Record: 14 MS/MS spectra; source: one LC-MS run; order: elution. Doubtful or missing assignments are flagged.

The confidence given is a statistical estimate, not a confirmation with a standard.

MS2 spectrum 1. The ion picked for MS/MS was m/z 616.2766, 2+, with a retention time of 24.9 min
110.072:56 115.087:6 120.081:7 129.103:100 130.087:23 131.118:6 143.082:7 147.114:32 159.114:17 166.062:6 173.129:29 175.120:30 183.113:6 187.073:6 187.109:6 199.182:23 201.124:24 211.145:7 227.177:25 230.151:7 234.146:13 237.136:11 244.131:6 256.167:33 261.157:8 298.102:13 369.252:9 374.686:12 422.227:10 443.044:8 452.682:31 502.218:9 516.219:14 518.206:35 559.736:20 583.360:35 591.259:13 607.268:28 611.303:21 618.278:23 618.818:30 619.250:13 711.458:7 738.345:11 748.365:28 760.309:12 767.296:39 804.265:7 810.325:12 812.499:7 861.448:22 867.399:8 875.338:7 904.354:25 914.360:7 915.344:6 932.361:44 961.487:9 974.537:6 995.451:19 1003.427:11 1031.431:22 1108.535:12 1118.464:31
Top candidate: LSVGDSNDTSSK plus a sodium ion in place of a proton (+21.982 Da), site not determined
How sure: good
Could also be: nothing close
Fragment assignments: y1-H2O = 129.103, y1-NH3 = 130.087, y1 = 147.114, a2 = 173.129, b2-H2O = 183.113, b2 = 201.124, y2 = 234.146, internal-SVG = 244.131, y4 = 422.227, y10++ = 516.219, y11++ = 559.736, parent-H2O++ = 607.268, y7 = 760.309, b8 = 810.325, y8 = 875.338, y9-H2O = 914.360, y9-NH3 = 915.344, y9 = 932.361, y10 = 1031.431, y11 = 1118.464

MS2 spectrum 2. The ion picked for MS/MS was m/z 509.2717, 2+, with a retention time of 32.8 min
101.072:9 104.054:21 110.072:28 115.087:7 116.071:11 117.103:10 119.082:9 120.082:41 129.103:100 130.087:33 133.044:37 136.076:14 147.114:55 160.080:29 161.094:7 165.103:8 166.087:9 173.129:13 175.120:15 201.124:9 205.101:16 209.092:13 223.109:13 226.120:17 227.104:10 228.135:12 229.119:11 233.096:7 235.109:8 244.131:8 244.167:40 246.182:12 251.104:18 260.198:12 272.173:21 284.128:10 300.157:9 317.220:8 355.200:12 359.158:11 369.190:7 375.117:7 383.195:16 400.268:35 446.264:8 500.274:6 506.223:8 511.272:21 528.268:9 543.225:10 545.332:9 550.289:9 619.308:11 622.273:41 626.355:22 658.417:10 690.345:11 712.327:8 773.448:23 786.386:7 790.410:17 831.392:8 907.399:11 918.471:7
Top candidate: VQIEELHK with a sodium ion in place of a proton (+21.982 Da) (unlocalised)
How sure: speculative
Could also be: VQKEWEAK (speculative)
The evidence is split between these peptides.
Fragment assignments, taking the likeliest candidate: imm(Q) = 101.072, imm(H) = 110.072, y1-H2O = 129.103, y1-NH3 = 130.087, y1 = 147.114, b2 = 228.135, parent-H2O++ = 500.274, y6 = 790.410, y7 = 918.471

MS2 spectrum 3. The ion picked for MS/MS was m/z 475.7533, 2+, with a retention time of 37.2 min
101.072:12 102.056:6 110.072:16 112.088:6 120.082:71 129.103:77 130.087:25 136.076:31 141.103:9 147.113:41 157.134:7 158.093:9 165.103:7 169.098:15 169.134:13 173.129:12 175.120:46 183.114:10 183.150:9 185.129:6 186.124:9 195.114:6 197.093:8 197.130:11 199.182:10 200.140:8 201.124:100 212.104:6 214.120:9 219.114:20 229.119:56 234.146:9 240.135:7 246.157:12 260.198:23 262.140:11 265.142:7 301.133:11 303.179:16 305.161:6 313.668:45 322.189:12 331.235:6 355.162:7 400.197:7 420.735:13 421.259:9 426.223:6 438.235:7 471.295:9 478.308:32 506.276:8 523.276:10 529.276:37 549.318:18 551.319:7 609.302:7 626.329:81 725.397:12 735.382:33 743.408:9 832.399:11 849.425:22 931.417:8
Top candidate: VNGEQVFR as its M+2 isotope
How sure: firm
Could also be: nothing close
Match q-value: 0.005
Fragment assignments: imm(Q) = 101.072, imm(E) = 102.056, imm(R-NH3) = 112.088, imm(F) = 120.082, y1-NH3 = 158.093, y1 = 175.120, a2 = 186.124, b2-NH3 = 197.093, b2 = 214.120, y2-NH3 = 305.161, y2 = 322.189, y3 = 421.259, y4 = 549.318, b6-H2O = 609.302, y6 = 735.382, y7-NH3 = 832.399, y7 = 849.425

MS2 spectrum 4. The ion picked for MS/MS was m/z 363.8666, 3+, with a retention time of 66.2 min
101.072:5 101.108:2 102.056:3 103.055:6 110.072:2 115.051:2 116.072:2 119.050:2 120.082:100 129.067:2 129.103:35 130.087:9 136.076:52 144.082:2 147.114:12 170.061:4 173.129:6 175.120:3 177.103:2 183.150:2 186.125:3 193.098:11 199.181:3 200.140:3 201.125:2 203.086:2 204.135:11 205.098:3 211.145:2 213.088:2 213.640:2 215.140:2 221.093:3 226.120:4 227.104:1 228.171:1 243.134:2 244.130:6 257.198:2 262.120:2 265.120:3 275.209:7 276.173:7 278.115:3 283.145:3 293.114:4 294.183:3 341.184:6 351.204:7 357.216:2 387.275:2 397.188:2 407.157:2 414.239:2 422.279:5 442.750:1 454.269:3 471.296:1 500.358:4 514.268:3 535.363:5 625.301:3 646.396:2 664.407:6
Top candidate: FGGYELFKK as its M+1 isotope
How sure: firm
Could also be: nothing close
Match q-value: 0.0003
Fragment assignments: imm(K) = 101.108, imm(E) = 102.056, internal-GG = 115.051, imm(F) = 120.082, y1-H2O = 129.103, y1-NH3 = 130.087, imm(Y) = 136.076, y1 = 147.114, a2 = 177.103, internal-GY-CO = 193.098, b2 = 205.098, internal-EL-CO = 215.140, internal-GY = 221.093, internal-EL = 243.134, y2-H2O = 257.198, b3 = 262.120, internal-YE-CO = 265.120, y2 = 275.209, internal-FK = 276.173, internal-GGY = 278.115, internal-YE = 293.114, internal-GGYE = 407.157, y6++ = 414.239, y3 = 422.279, y7++ = 442.750, y4 = 535.363, y5-H2O = 646.396, y5 = 664.407

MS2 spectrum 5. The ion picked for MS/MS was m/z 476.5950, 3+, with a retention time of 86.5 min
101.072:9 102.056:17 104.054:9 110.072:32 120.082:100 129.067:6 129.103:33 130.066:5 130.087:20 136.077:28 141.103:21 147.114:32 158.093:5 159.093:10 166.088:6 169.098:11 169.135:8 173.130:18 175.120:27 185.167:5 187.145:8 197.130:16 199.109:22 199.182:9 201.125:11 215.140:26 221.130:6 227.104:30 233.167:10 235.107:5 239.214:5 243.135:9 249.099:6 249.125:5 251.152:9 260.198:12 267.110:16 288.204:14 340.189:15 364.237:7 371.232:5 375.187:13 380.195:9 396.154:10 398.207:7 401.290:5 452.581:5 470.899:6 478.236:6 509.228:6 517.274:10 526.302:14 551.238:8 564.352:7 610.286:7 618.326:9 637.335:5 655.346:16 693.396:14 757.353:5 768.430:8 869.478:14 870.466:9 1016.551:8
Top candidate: APELFTIEHEIK as its M+1 isotope
How sure: firm
Could also be: nothing close
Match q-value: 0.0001
Fragment assignments: imm(E) = 102.056, imm(H) = 110.072, imm(F) = 120.082, y1-H2O = 129.103, y1-NH3 = 130.087, a2 = 141.103, y1 = 147.114, b2 = 169.098, y2 = 260.198, internal-PEL = 340.189, y3-H2O = 371.232, internal-IEH = 380.195, internal-EHE = 396.154, y11+++ = 452.581, y4 = 526.302, y5-H2O = 637.335, y5 = 655.346, y6 = 768.430, y7 = 869.478, y8 = 1016.551

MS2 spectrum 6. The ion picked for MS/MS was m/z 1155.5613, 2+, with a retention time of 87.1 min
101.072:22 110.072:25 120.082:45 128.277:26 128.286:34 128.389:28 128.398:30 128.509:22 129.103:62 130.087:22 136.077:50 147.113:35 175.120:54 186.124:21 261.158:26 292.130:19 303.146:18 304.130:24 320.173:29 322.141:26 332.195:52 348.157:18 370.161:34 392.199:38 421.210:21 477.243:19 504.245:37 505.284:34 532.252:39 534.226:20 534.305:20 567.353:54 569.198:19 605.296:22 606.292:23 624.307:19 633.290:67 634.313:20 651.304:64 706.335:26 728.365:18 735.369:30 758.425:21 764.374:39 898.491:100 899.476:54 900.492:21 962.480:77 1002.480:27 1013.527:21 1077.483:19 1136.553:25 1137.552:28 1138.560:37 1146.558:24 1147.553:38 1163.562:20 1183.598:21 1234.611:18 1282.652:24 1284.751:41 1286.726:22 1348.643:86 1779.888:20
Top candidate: YRPDLLGFPSSN(+0.98)GAQTTGDGQK
How sure: good
Could also be: nothing close
Fragment assignments: imm(Q) = 101.072, imm(F) = 120.082, y1-H2O = 129.103, y1-NH3 = 130.087, imm(Y) = 136.077, y1 = 147.113, b2-NH3 = 303.146, b2 = 320.173, y3 = 332.195, y5 = 504.245, b4 = 532.252, y6 = 605.296, y7 = 706.335, b6 = 758.425, y11 = 1077.483, parent-H2O++ = 1146.558, b12 = 1348.643

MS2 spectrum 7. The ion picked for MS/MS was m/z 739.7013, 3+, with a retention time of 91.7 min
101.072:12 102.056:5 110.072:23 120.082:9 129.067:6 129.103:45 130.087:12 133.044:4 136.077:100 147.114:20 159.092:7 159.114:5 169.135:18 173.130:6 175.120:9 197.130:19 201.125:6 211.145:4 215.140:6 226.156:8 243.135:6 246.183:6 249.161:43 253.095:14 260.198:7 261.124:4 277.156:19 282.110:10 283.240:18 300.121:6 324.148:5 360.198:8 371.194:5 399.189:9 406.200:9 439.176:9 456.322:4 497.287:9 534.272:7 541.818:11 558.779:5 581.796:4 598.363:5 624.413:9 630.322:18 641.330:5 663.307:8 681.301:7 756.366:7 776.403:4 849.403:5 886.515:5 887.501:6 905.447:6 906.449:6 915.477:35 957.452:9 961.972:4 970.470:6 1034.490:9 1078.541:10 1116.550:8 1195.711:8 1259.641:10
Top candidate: YLELWHDPKEEIEC(+57.02)QVK as its M+1 isotope
How sure: firm
Could also be: nothing close
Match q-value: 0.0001
Fragment assignments: imm(Q) = 101.072, imm(E) = 102.056, imm(H) = 110.072, y1-H2O = 129.103, y1-NH3 = 130.087, imm(C(cam)) = 133.044, imm(Y) = 136.077, y1 = 147.114, imm(W) = 159.092, internal-LE-CO = 215.140, internal-PK = 226.156, internal-LE = 243.135, y2 = 246.183, a2 = 249.161, internal-HD = 253.095, b2 = 277.156, internal-WH = 324.148, b3 = 406.200, internal-WHD = 439.176, y4 = 534.272, y9++ = 581.796, y10++ = 630.322, y12++ = 756.366, y6 = 776.403, y13++ = 849.403, y7 = 905.447, y7 M+1 = 906.449, b7 = 957.452, y15++ = 970.470, y8 = 1034.490, y10 = 1259.641

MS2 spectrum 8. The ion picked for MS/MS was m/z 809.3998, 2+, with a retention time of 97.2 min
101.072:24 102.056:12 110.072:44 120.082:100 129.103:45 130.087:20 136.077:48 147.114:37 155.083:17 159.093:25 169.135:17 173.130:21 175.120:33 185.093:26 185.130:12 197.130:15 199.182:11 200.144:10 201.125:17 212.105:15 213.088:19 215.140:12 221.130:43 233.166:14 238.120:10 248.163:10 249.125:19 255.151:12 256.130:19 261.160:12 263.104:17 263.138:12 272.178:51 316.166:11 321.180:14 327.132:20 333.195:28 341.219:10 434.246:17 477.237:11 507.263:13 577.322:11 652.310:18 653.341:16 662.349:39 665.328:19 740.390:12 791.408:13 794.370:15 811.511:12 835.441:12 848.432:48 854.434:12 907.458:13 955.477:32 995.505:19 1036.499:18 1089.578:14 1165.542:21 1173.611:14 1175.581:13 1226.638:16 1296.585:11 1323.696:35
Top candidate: TGPYSYISPEIYAR as its M+1 isotope
How sure: speculative
Could also be: KNTVYEATYTNASR (speculative)
The evidence is split between these peptides.
Fragment assignments, taking the likeliest candidate: imm(E) = 102.056, imm(Y) = 136.077, y1 = 175.120, b3-H2O = 238.120, b3 = 256.130, y7 = 835.441

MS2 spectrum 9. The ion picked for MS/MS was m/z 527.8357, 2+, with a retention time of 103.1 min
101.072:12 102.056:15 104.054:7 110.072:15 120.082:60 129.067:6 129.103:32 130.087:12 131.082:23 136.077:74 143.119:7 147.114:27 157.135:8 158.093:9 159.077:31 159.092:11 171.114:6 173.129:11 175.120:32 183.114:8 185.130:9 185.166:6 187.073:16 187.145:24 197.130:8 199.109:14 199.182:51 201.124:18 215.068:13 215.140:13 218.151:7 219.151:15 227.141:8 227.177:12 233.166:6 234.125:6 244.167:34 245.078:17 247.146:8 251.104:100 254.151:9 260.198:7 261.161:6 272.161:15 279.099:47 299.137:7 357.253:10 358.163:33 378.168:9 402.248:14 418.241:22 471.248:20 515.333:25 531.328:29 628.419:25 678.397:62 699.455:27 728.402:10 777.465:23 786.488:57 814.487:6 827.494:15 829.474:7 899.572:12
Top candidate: LIDELILPK as its M+1 isotope
How sure: fair
Could also be: nothing close
Fragment assignments: imm(E) = 102.056, y1-H2O = 129.103, y1-NH3 = 130.087, y1 = 147.114, a2 = 199.182, y2-NH3 = 227.141, b2 = 227.177, y2 = 244.167, y3 = 357.253, b4 = 471.248, y7 = 827.494

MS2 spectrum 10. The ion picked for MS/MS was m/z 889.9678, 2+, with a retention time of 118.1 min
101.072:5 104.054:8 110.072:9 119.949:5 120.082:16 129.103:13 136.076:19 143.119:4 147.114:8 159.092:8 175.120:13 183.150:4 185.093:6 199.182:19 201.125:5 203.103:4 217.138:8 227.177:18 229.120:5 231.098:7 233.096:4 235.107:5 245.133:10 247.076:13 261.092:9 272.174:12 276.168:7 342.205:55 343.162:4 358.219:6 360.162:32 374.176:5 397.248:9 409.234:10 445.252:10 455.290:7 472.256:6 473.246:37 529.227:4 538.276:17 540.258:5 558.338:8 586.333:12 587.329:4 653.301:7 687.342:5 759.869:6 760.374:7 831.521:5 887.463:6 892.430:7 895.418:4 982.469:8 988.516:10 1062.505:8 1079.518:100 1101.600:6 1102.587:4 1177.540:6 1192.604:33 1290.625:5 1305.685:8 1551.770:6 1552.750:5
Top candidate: ILDMILPSLEDEHPR as its M+1 isotope
How sure: firm
Could also be: nothing close
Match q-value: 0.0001
Fragment assignments: imm(M) = 104.054, imm(H) = 110.072, y1 = 175.120, internal-PS = 185.093, a2 = 199.182, internal-SL = 201.125, internal-MI-CO = 217.138, b2 = 227.177, internal-LD = 229.120, internal-MI = 245.133, internal-DM = 247.076, y2 = 272.174, b3 = 342.205, internal-MIL = 358.219, internal-LDM = 360.162, y3 = 409.234, a4 = 445.252, b4 = 473.246, y4 = 538.276, y9++ = 540.258, a5 = 558.338, b5 = 586.333, y5 = 653.301, y8 = 982.469, y9 = 1079.518, y10 = 1192.604, y11 = 1305.685, y13 = 1551.770

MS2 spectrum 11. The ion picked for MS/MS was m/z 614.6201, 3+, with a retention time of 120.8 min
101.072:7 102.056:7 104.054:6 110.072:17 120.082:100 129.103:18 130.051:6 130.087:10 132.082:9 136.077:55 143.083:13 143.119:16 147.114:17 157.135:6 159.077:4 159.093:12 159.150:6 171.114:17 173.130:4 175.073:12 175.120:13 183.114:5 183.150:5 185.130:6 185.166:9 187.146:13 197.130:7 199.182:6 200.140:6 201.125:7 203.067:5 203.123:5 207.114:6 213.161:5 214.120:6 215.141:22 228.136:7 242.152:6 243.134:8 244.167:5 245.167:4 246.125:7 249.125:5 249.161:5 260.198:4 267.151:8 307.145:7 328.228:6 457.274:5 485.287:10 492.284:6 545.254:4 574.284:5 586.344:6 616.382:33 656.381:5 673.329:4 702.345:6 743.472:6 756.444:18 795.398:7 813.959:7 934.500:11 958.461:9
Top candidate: DSFEQYIYHLTHC(+57.02)K as its M+1 isotope
How sure: good
Could also be: nothing close
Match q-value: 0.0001
Fragment assignments: imm(Q) = 101.072, imm(E) = 102.056, imm(H) = 110.072, imm(F) = 120.082, y1-H2O = 129.103, y1-NH3 = 130.087, imm(Y) = 136.077, y1 = 147.114, a2 = 175.073, b2 = 203.067, y2 = 307.145, y4 = 545.254, y10-NH3++ = 673.329, y6 = 795.398, y7 = 958.461

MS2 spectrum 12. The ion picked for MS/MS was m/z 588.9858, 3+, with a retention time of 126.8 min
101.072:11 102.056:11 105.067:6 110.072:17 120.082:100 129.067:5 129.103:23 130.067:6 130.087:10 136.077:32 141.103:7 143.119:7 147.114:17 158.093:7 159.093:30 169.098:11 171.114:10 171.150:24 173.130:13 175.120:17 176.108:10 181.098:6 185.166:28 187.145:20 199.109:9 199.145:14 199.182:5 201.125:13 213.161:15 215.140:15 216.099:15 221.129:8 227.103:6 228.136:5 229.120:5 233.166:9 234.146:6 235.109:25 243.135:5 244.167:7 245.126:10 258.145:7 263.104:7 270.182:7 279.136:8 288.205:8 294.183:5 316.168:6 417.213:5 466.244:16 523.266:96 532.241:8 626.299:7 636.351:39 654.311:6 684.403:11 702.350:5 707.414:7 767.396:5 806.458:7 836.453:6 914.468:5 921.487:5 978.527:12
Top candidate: LVSQPTFAN(+0.98)GLIGGFSR
How sure: good
Could also be: nothing close
Fragment assignments: imm(Q) = 101.072, imm(F) = 120.082, y1-NH3 = 158.093, y1 = 175.120, a2 = 185.166, b2 = 213.161, internal-IGG = 228.136, y2-NH3 = 245.126, internal-PTFA = 417.213, y4 = 466.244, y5 = 523.266, internal-PTFAN(+0.98) = 532.241, y6 = 636.351, y8 = 806.458, y9 = 921.487

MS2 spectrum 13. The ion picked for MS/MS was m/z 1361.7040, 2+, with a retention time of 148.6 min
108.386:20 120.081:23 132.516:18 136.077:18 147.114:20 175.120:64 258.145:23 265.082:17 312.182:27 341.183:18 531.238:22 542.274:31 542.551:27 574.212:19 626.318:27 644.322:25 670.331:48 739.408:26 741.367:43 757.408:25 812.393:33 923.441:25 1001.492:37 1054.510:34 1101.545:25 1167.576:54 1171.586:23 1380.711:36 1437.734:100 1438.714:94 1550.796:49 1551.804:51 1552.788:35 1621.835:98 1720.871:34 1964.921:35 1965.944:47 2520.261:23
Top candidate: TGVDASLIEDVAIGNVLNQAAGATEHR as its M+1 isotope
How sure: firm
Could also be: nothing close
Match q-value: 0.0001
Fragment assignments: y1 = 175.120, b3 = 258.145, y2 = 312.182, b6 = 531.238, y4 = 542.274, b7-H2O = 626.318, b7 = 644.322, y6 = 670.331, b8-H2O = 739.408, y7 = 741.367, b8 = 757.408, y8 = 812.393, y9-NH3 = 923.441, b10 = 1001.492, y10 = 1054.510, y11 = 1167.576, b12 = 1171.586, y13 = 1380.711, y14 = 1437.734, b15-NH3 = 1438.714, y15 = 1550.796, y15 M+1 = 1551.804, y16 = 1621.835

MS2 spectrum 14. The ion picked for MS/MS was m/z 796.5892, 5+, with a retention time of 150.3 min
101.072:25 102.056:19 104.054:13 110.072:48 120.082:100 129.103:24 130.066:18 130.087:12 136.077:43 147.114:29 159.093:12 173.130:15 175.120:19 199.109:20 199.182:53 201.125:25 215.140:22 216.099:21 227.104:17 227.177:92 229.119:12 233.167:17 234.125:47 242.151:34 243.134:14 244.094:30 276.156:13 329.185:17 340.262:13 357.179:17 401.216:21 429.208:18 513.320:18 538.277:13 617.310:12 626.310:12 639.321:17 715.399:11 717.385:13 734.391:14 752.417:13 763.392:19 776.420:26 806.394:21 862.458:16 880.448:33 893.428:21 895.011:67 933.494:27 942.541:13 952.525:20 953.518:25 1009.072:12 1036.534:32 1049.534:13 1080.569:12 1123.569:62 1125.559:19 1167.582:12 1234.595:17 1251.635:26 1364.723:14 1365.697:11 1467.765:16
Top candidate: NFPEYANLDFHIAGESYAGHYIPAFASEILTHPER as its M+2 isotope
How sure: tentative
Could also be: N(+0.98)FPEYANLDFHIAGESYAGHYIPAFASEILTHPER as its M+1 isotope (speculative)
A deamidated peptide is hard to tell from a heavier isotope of the unmodified one.
Fragment assignments, taking the likeliest candidate: imm(E) = 102.056, imm(H) = 110.072, imm(F) = 120.082, imm(Y) = 136.077, y1 = 175.120, a2 = 234.125, internal-IAG = 242.151, y3 = 401.216, y4 = 538.277, y5 = 639.321, y13++ = 734.391, y6 = 752.417, b24+++ = 893.428, y13 = 1467.765

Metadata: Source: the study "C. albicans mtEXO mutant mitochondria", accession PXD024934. Sample species: Candida albicans. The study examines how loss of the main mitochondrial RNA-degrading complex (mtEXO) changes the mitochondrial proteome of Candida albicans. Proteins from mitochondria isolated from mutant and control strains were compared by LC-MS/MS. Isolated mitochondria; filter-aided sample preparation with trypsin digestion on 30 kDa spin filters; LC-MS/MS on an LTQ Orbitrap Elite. Conditions of this sample: material: isolated mitochondria; extract: FASP trypsin digest. Digested with trypsin. These are HCD spectra acquired on LTQ Orbitrap Elite.